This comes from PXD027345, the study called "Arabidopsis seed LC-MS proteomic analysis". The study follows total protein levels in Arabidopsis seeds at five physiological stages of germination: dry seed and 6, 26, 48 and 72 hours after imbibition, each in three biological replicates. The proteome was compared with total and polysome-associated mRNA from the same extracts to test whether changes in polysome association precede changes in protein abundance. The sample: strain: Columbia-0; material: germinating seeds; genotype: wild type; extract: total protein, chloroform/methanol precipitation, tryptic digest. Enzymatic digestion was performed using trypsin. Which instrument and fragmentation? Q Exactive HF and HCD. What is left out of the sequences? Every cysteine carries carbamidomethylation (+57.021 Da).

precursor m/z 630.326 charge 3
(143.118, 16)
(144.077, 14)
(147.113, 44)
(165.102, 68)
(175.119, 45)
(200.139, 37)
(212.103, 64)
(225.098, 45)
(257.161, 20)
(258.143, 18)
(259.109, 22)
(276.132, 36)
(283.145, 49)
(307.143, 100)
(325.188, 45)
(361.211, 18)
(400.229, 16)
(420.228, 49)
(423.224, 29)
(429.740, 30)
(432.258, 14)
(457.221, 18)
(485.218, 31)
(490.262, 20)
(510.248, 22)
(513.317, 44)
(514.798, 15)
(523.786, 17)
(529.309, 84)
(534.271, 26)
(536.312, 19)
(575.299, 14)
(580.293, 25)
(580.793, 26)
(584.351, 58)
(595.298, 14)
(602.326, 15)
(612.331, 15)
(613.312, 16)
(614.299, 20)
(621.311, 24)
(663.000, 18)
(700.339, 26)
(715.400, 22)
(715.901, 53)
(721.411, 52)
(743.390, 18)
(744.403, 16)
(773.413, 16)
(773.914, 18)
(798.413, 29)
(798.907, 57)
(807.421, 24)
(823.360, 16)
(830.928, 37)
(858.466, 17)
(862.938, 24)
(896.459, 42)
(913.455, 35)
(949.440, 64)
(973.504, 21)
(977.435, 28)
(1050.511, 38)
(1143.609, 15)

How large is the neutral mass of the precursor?
Using (m/z − 1.00728) × 3, the mass is 1887.956 Da.

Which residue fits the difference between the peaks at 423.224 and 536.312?
Gap: 113.088 | Match: leucine or isoleucine (L/I) | Residue mass: 113.084

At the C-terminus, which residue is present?
Lysine (K).

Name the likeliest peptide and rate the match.
FQQENVDHNKILFEK
P(correct): 0.99

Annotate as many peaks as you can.
y1: 147.11
y2-H2O: 258.14
b2-NH3: 259.11
b2: 276.13
y3: 423.22
y8^2+: 514.80
y4: 536.31
y12^2+: 743.39
b13-H2O^2+: 798.41
b13-NH3^2+: 798.91
b13^2+: 807.42
b14-H2O^2+: 862.94
y9: 1143.61